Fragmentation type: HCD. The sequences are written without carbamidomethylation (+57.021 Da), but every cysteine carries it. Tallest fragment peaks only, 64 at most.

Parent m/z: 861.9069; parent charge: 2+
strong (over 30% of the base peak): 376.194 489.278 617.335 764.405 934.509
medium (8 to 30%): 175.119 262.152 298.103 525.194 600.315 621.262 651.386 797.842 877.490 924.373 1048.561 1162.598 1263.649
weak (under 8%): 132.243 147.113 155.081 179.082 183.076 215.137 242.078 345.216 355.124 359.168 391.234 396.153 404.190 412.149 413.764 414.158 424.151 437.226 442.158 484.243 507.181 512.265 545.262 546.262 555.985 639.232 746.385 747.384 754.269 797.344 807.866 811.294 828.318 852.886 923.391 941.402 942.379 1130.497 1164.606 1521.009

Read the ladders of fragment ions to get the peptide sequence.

Converting the precursor at m/z 861.9069 (2+) to neutral mass gives 1721.799 Da.

With water plus a proton (19.018) as the starting point, the y ladder from the C-terminus reads:
y1 175.119: +156.101 = R
y2 262.152: +87.033 = S
y3 376.194: +114.042 = N
y4 489.278: +113.084 = L/I
y5 617.335: +128.057 = Q
y6 764.405: +147.070 = F
y7 877.490: +113.085 = L/I
y8 934.509: +57.019 = G
y9 1048.561: +114.052 = N
y10 1162.598: +114.037 = N
y11 1263.649: +101.051 = T
End of the y ladder to MH+: 459.16 = an unassigned stretch

These steps get as far as <459.16>TNNGLFQLNSR, leaving the gaps open. L is written for L/I.

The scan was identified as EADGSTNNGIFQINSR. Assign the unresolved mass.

459.16 = EADGS (calculated 459.160)
Total: 1721.797 Da calculated, 1721.799 Da from the precursor.

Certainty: 99%
Peak assignments: 175.119 y1; 183.076 b2-H2O; 262.152 y2; 298.103 b3-H2O; 355.124 b4-H2O; 359.168 y3-NH3; 376.194 y3; 442.158 b5-H2O; 489.278 y4; 600.315 y5-NH3; 617.335 y5; 747.384 y6-NH3; 764.405 y6; 828.318 b9-H2O; 877.490 y7; 934.509 y8; 941.402 b10-H2O; 942.379 b10-NH3; 1048.561 y9; 1162.598 y10; 1263.649 y11